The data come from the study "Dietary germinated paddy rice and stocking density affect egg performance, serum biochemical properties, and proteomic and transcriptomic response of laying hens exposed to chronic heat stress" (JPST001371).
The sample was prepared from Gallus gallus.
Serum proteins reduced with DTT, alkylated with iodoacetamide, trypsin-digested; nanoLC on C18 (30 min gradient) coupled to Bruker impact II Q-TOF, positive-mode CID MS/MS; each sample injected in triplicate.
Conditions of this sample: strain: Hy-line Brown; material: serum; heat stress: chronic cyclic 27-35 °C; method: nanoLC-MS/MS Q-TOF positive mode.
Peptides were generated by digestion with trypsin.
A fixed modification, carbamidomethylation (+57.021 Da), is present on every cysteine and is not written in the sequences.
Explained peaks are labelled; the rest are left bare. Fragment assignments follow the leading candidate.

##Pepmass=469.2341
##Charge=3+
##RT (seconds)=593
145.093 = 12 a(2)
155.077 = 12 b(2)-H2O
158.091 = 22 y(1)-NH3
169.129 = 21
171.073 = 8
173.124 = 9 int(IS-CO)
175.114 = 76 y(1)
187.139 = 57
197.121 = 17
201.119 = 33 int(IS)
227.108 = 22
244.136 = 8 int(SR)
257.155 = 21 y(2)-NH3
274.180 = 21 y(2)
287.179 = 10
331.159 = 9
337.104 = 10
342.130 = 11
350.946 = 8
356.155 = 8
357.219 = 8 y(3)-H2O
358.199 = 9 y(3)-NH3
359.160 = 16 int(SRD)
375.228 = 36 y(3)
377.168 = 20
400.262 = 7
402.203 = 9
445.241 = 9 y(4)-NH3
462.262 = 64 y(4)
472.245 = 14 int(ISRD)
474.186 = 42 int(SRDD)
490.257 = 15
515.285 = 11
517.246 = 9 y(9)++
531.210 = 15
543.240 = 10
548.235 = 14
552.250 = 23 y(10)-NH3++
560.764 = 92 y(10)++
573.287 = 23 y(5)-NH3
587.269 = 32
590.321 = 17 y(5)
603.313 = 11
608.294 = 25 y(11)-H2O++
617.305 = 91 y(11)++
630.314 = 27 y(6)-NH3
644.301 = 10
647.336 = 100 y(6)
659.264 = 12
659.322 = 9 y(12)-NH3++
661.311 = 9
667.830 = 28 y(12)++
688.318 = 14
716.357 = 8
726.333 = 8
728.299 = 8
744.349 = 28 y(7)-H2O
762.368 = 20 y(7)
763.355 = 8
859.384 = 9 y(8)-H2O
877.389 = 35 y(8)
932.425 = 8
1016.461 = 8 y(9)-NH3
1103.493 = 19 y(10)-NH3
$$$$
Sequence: ATISRDDGQSTVR
Probability correct: 99%
Cleavages seen: 12 of 12; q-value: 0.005